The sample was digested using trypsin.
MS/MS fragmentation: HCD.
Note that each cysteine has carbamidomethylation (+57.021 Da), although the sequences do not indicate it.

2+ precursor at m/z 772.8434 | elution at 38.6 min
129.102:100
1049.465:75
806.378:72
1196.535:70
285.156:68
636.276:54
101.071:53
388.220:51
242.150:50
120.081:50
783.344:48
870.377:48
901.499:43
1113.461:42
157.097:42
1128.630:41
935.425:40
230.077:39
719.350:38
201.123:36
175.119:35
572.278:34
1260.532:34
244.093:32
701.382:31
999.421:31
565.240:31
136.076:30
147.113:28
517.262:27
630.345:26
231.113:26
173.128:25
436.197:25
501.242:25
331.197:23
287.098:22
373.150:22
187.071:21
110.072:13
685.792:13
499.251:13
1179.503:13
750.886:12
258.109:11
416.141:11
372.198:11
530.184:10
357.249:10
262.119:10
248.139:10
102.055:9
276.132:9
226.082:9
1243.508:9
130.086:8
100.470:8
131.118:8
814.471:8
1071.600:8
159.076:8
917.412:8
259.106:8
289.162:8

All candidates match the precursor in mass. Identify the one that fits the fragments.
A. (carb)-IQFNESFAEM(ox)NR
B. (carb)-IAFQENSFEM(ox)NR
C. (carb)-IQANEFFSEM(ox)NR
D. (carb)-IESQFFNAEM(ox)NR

A; (carb)-IQFNESFAEM(ox)NR. Matched b and y ion counts: 12 for A, 5 for B, 7 for C and 6 for D.

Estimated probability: 90%
Assignments:
* 101.071 = imm Q
* 102.055 = imm E
* 120.081 = imm F
* 129.102 = a1
* 157.097 = b1
* 175.119 = y1
* 285.156 = b2
* 289.162 = y2
* 372.198 = y3-CH4SO
* 436.197 = y3
* 501.242 = y4-CH4SO
* 565.240 = y4
* 572.278 = y5-CH4SO
* 636.276 = y5
* 685.792 = y11-H2O²⁺
* 719.350 = y6-CH4SO
* 783.344 = y6
* 806.378 = y7-CH4SO
* 870.377 = y7
* 935.425 = y8-CH4SO
* 999.421 = y8
* 1049.465 = y9-CH4SO
* 1113.461 = y9
* 1196.535 = y10-CH4SO
* 1243.508 = y10-NH3
* 1260.532 = y10